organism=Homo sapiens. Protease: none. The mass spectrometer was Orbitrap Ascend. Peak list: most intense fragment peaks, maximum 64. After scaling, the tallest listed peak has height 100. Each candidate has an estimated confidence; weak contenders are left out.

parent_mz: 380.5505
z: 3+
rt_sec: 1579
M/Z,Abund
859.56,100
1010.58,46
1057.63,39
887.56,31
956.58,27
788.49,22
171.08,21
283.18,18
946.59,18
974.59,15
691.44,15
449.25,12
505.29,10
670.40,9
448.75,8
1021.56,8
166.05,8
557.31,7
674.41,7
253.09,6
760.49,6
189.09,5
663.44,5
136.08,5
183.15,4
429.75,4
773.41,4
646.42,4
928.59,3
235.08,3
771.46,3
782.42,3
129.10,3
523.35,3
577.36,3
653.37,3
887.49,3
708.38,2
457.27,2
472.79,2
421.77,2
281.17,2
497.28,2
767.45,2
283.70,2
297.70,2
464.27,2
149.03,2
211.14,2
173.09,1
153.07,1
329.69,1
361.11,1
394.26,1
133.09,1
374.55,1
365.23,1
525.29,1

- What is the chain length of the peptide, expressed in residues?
  Its length is 10 residues.

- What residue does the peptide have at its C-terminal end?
  M, methionine.

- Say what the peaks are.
  166.05 (y1), 183.15 (a2), 189.09 (y2-CH4SO), 211.14 (b2), 235.08 (y2-H2O), 253.09 (y2), 297.70 (b5(2+)), 374.55 (parent-H2O(3+)), 523.35 (b4), 577.36 (b5-NH3), 663.44 (a6), 674.41 (b6-NH3), 691.44 (b6), 760.49 (a7), 771.46 (b7-NH3), 788.49 (b7), 859.56 (a8), 887.56 (b8), 946.59 (a9), 956.58 (b9-H2O), 974.59 (b9)

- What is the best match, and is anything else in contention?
    LPRRAPPVSM(ox) (confidence 0.99)

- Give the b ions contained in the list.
  b2, b4, b5, b6, b7, b8 and b9.

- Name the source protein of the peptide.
  C-X-C motif chemokine 14 (CXCL14, O95715), residues 4 to 13.

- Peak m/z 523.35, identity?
  That's b4 at m/z 523.35, in other words the first 4 residues (LPRR), charge 1+.

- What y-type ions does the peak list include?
  y1 and y2.